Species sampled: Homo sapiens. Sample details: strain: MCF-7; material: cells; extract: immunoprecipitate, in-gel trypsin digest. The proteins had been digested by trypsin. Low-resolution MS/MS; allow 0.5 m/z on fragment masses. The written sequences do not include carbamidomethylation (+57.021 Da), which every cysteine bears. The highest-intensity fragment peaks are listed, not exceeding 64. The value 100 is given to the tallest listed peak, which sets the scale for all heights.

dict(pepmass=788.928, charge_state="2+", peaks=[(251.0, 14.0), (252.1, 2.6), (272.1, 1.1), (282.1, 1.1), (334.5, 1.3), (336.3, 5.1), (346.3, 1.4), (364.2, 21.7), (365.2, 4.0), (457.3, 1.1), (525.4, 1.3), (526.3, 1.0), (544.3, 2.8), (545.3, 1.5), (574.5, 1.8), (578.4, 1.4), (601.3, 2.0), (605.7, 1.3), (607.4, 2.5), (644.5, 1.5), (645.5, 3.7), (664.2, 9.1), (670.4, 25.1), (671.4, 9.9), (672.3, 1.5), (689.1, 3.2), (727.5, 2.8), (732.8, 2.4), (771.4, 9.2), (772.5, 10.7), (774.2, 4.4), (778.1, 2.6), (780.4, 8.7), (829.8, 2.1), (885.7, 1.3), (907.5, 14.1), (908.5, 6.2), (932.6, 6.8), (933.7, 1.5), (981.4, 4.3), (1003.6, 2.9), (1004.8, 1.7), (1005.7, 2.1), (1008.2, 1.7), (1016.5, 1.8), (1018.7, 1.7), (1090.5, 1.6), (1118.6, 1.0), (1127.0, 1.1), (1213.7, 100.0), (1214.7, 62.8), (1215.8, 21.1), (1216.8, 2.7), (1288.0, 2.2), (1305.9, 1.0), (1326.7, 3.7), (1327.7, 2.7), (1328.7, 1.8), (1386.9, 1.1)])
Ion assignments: y6 at 670.4, y8 +FD at 932.6, y9 +A at 1003.6, y11 +PL at 1213.7, y11 2+ at 607.4, y12 +I at 1326.7, y12 2+ at 664.2, y13 2+ +H at 732.8, b2 +[Delta:H(2)C(2)]-SH at 251.0, b3 +I at 364.2, b6 +PLA at 645.5, b8 +FD at 907.5, a3 at 336.3, b3 M+1 at 365.2, y6 M+1 at 671.4, b8 M+1 at 908.5, y8 M+1 at 933.7, y11 M+1 at 1214.7, y12 M+1 at 1327.7
Shortlist:
* [Delta:H(2)C(2)]-SHIPLAFDPTSIPR | moderate, 80%